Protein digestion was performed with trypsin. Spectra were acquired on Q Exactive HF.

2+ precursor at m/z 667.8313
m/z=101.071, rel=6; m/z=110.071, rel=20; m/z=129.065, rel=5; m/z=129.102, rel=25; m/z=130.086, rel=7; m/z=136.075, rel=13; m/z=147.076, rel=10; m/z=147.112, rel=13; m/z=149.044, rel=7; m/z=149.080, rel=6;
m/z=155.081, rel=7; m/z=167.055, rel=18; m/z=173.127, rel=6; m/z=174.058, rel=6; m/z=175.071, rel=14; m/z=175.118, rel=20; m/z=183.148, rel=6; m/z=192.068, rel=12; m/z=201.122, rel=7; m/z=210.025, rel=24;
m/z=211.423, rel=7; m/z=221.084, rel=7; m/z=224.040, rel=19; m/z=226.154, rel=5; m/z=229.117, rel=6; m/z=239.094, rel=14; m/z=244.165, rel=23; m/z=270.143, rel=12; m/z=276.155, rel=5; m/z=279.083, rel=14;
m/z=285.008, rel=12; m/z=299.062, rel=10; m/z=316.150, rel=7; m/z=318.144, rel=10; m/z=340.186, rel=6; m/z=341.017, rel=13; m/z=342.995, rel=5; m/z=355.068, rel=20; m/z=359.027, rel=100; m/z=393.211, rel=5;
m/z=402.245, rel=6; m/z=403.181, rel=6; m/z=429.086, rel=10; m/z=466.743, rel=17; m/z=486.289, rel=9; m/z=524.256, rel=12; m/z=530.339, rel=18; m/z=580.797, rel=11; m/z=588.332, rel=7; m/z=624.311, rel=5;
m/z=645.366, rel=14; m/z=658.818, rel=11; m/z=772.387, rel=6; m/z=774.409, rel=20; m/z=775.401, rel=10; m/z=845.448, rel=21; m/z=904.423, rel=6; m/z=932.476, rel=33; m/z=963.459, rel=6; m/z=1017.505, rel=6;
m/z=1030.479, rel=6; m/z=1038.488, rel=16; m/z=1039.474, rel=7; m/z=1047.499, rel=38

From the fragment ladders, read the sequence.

The precursor ion (m/z 667.8313, charge 2+) has a neutral mass of 1333.648 Da.

The y-ion series, read from the C-terminus, with a start of 19.018 (water plus a proton):
y1 175.118: +156.100 = R
y3 402.245: +227.127 = a gap (could be A + R, or L/I + N, or Q + V, in either order)
y4 530.339: +128.094 = K
y5 645.366: +115.027 = D
y6 774.409: +129.043 = E
y7 845.448: +71.039 = A
y8 932.476: +87.028 = S
y9 1047.499: +115.023 = D
Remainder from the last y ion to MH+: 287.16 = a gap (could be M + R, in either order)

With a proton (1.007) as the starting point, the b ladder from the N-terminus reads:
b2 175.071: +174.064 = a gap (could be A + C, or S + S, in either order)
b4 403.181: +228.110 = a gap (could be D + L/I, or E + V, or M + P, in either order)

Between the cleavages of b 175.071 and y 1047.499, by the precursor mass: 113.09 = L/I

Partial sequence: [174.064 Da]LDSAEDK[227.127 Da]R. L = Leu or Ile.

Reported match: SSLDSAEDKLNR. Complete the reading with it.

Gap 174.064 -> SS (174.064)
Gap 227.127 -> LN (227.127)
The whole peptide comes to 1333.647 Da, against 1333.648 measured.

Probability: 99%
Annotated peaks:
147.076  a2
175.071  b2
175.118  y1
270.143  b3-H2O
316.150  int SLD
402.245  y3
403.181  b4
466.743  y8++
524.256  y9++
530.339  y4
580.797  y10++
624.311  y11++
645.366  y5
658.818  prec-H2O++
774.409  y6
845.448  y7
932.476  y8
1030.479  y9-NH3
1047.499  y9